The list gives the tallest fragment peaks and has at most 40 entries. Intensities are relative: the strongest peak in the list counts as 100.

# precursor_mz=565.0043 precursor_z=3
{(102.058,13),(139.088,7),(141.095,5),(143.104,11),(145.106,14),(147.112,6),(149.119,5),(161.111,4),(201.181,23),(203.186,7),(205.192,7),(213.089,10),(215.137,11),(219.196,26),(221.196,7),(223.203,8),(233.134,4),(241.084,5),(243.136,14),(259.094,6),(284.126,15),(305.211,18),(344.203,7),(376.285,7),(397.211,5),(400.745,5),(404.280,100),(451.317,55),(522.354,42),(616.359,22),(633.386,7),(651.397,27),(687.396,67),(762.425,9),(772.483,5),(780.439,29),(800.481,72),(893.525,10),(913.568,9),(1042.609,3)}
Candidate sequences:
1) [iTRAQ8plex]-VPDALLEEAK[iTRAQ8plex] | 99%
Formula: C62[13C]14H129N17[15N]2O23; Monoisotopic mass: 1691.9919 Da; Mass error: -0.5 ppm; Intensity explained: 72%; Bond coverage: 8 of 9; Order not fixed by the main ion series: P2-D3
Identified fragments:
{(102.058,13) ?,(139.088,7) ?,(141.095,5) ?,(143.104,11) ?,(145.106,14) ?,(147.112,6) ?,(149.119,5) ?,(161.111,4) ?,(201.181,23) ?,(203.186,7) ?,(205.192,7) ?,(213.089,10) ?,(215.137,11) ?,(219.196,26) ?,(221.196,7) ?,(223.203,8) ?,(233.134,4) ?,(241.084,5) ?,(243.136,14) ?,(259.094,6) int EE,(284.126,15) int PDA,(305.211,18) cleaved tag,(344.203,7) ?,(376.285,7) a1,(397.211,5) int PDAL,(400.745,5) ?,(404.280,100) b1,(451.317,55) y1,(522.354,42) y2,(616.359,22) b3,(633.386,7) y3-H2O,(651.397,27) y3,(687.396,67) b4,(762.425,9) y4-H2O,(772.483,5) a5,(780.439,29) y4,(800.481,72) b5,(893.525,10) y5,(913.568,9) b6,(1042.609,3) b7}

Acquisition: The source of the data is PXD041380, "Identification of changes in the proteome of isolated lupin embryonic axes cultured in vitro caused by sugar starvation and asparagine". Organisms in this study: Lupinus albus and Lupinus mutabilis. Sample conditions: material: embryonic axes; time: 96 h in vitro culture; medium: Heller medium. Cleaved with trypsin. Instrument used: Q Exactive.